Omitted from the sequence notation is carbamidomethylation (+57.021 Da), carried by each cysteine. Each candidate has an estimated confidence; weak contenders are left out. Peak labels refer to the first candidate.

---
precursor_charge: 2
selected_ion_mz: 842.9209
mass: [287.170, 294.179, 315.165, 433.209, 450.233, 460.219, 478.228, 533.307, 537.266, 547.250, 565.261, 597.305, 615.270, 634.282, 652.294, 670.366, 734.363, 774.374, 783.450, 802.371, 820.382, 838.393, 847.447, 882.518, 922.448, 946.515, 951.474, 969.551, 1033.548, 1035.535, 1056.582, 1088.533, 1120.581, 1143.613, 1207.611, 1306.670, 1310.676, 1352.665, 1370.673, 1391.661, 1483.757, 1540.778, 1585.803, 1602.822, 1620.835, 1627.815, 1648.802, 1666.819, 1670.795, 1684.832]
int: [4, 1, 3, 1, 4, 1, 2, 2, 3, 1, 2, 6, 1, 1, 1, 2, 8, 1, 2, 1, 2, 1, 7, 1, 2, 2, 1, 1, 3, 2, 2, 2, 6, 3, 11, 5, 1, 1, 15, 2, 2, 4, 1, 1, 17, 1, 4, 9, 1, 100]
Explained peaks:
y7: 922.448
y8 +L: 1035.535
p: 1684.832
Proposed sequence: YTISNALNLM(+15.99)QICK (60%)
Observed mass: 1683.827 Da

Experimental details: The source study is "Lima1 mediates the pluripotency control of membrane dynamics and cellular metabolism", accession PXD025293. This sample is of Mus musculus origin. Sample conditions: treatment: proximity-dependent biotinylation of Lima1 interactors; extract: anti-biotin antibody enrichment of biotinylated peptides. Enzymatic digestion was performed using trypsin. The mass spectrometer used for acquisition was timsTOF Pro. Charge deconvolution was applied to those fragments whose charge was readable.